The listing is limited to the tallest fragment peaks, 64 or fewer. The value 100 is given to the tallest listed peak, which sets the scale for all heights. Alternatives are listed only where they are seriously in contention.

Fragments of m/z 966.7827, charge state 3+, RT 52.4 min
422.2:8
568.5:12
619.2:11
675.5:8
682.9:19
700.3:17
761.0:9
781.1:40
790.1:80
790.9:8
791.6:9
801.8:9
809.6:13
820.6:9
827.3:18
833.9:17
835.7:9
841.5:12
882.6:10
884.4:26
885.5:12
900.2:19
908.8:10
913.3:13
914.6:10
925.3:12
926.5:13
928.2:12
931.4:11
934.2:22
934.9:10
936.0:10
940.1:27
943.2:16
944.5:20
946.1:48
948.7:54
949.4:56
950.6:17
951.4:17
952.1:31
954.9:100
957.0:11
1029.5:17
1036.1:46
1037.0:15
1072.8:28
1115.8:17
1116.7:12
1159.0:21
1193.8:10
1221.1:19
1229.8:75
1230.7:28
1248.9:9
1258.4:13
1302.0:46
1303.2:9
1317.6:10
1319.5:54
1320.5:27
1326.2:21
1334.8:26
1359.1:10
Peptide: TQPPSASGTPGQRVTISC(cam)SGSSSNIGSNY with an M+1 precursor 0.65 / TQPPSASGTPGQ(deam)RVTISC(cam)SGSSSNIGSNY 0.10
The extra dalton could be deamidation or an isotope peak.
Annotation for the leading candidate: 422.2 y4-18; 682.9 b14(2+); 781.1 b16-18(2+); 790.1 b16(2+); 827.3 b9; 833.9 b17(2+); 841.5 y8; 913.3 b18(2+); 928.2 y9; 957.0 b19(2+); 1036.1 y20(2+); 1072.8 b22(2+); 1159.0 y23(2+); 1229.8 b25(2+); 1258.4 b26(2+); 1302.0 b27(2+); 1319.5 y13; 1320.5 y13 iso1; 1334.8 y27(2+); 1359.1 b28(2+)

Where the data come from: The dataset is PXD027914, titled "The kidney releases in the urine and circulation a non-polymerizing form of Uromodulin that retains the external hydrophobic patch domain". The material is from Homo sapiens. Sample conditions: method: Orbitrap Fusion Lumos, chymotrypsin digest, CID. Cleaved with chymotrypsin. For these spectra the fragmentation method was CID. MS2 resolution: low (0.5 m/z tolerance).